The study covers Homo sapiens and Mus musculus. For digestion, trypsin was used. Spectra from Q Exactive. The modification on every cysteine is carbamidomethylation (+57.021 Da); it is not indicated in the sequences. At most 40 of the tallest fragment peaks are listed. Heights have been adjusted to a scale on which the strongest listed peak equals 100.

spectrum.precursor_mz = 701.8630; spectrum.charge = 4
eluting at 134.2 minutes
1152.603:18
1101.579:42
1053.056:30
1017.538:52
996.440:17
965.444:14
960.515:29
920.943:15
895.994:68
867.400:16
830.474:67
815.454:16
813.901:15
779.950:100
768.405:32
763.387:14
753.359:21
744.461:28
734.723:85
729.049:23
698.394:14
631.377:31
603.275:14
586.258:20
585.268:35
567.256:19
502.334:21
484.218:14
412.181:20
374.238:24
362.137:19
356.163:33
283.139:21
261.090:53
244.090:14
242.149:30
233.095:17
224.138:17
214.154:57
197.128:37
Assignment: QLMETPANEMTPTRFAEIIEKNLK
Confidence in the match: near certain
Elemental formula: C122H202N32O39S2
Calculated mass: 2803.4248 Da
Share of listed intensity explained: 86%
Protein match: Cytosol aminopeptidase (LAP3, P28838)
Protein's organism: Homo sapiens
Annotated peaks:
- 779.950: y13^2
- 734.723: y19^3
- 895.994: y15^2
- 830.474: y14^2
- 214.154: a2
- 261.090: int(ME)
- 1017.538: y17^2
- 1101.579: y19^2
- 585.268: b5-H2O
- 356.163: b3-NH3
- 768.405: y20^3
- 631.377: y5
- 242.149: b2
- 1053.056: y18^2
- 960.515: y16^2
- 744.461: y6
- 374.238: y3
- 283.139: int(PAN)
- 502.334: y4
- 753.359: b7-H2O
- 586.258: b5-NH3
- 412.181: int(PANE)
- 362.137: int(MET)
- 996.440: b9-H2O
- 224.138: b2-H2O
- 233.095: int(MT)
- 867.400: b8-H2O
- 965.444: b17-H2O^2
- 244.090: int(NE)
- 484.218: b4-H2O
- 603.275: b5